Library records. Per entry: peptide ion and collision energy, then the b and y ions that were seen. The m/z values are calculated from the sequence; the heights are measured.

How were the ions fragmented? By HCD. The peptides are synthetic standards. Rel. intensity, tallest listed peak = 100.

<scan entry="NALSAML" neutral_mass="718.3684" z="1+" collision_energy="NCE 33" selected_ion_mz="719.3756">
<mz>186.087 263.142 299.171 386.203 421.212 457.241 588.281</mz>
<h>56.0 30.0 100.0 18.0 7.0 13.0 6.0</h>
<annotation>"b2" "y2" "b3" "b4" "y4" "b5" "b6"</annotation>
</scan>

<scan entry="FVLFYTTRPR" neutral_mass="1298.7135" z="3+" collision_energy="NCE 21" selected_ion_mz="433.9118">
<mz>247.144 397.219 470.754 527.296 576.830</mz>
<h>11.0 3.0 14.0 100.0 11.0</h>
<annotation>"b2" "y6 2+" "y7 2+" "y8 2+" "y9 2+"</annotation>
</scan>

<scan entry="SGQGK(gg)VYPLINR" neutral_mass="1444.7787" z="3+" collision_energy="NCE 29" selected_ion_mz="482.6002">
<mz>145.061 175.119 273.119 289.162 306.695 330.141 336.177 388.227 402.246 515.330 572.279 612.383 671.347 775.446 834.410 874.515</mz>
<h>3.0 5.0 3.0 4.0 28.0 2.0 1.0 4.0 22.0 20.0 7.0 100.0 22.0 8.0 7.0 3.0</h>
<annotation>"b2" "y1" "b3" "y2" "y5 2+" "b4" "b6 2+" "y6 2+" "y3" "y4" "b5" "y5" "b6" "y6" "b7" "y7"</annotation>
</scan>

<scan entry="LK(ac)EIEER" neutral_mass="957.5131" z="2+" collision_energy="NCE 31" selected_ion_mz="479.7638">
<mz>175.119 284.197 304.162 413.239 423.222 433.204 546.288 675.331 845.436</mz>
<h>10.0 24.0 19.0 10.0 16.0 11.0 29.0 100.0 35.0</h>
<annotation>"y1" "b2" "y2" "b3" "y6 2+" "y3" "y4" "y5" "y6"</annotation>
</scan>

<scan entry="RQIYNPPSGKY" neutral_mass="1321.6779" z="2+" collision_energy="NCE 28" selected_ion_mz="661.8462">
<mz>182.081 310.176 338.182 367.198 386.709 398.251 507.262 551.282 561.314 571.309 648.335 675.357 762.378 772.410 925.441 956.495 1013.516 1141.611</mz>
<h>2.0 6.0 4.0 5.0 3.0 5.0 2.0 7.0 12.0 2.0 45.0 100.0 3.0 8.0 2.0 15.0 21.0 2.0</h>
<annotation>"y1" "y2" "b5 2+" "y3" "b6 2+" "b3" "b9 2+" "y5" "b4" "b10 2+" "y6" "b5" "y7" "b6" "y8" "b8" "b9" "b10"</annotation>
</scan>

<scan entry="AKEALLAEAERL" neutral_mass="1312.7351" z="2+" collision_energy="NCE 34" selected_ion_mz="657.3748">
<mz>132.102 200.139 288.203 329.182 400.219 401.227 417.246 488.283 513.303 591.828 617.325 621.856 626.387 688.362 697.424 801.446 826.467 897.504 914.531 985.568 1114.610</mz>
<h>1.0 64.0 17.0 46.0 25.0 3.0 5.0 31.0 20.0 2.0 28.0 14.0 10.0 98.0 3.0 100.0 2.0 1.0 52.0 62.0 87.0</h>
<annotation>"y1" "b2" "y2" "b3" "b4" "y7 2+" "y3" "y4" "b5" "b11 2+" "y5" "y11 2+" "b6" "y6" "b7" "y7" "b8" "b9" "y8" "y9" "y10"</annotation>
</scan>

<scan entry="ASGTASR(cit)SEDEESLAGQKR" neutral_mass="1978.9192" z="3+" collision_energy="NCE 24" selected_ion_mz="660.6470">
<mz>159.076 175.119 216.098 317.146 336.711 380.227 388.183 444.749 475.215 488.294 509.270 559.331 566.783 631.305 632.300 672.415 674.821 753.363 759.447 796.879 832.398 882.922 903.411 911.432 954.948</mz>
<h>25.0 2.0 2.0 26.0 1.0 5.0 18.0 2.0 5.0 6.0 4.0 9.0 3.0 35.0 5.0 2.0 80.0 28.0 4.0 100.0 73.0 13.0 16.0 51.0 7.0</h>
<annotation>"b2" "y1" "b3" "b4" "y6 2+" "y7 2+" "b5" "y8 2+" "b6" "y4" "y9 2+" "y5" "y10 2+" "y11 2+" "b7" "y6" "y12 2+" "y13 2+" "y7" "y14 2+" "y15 2+" "y16 2+" "b18 2+" "y17 2+" "y18 2+"</annotation>
</scan>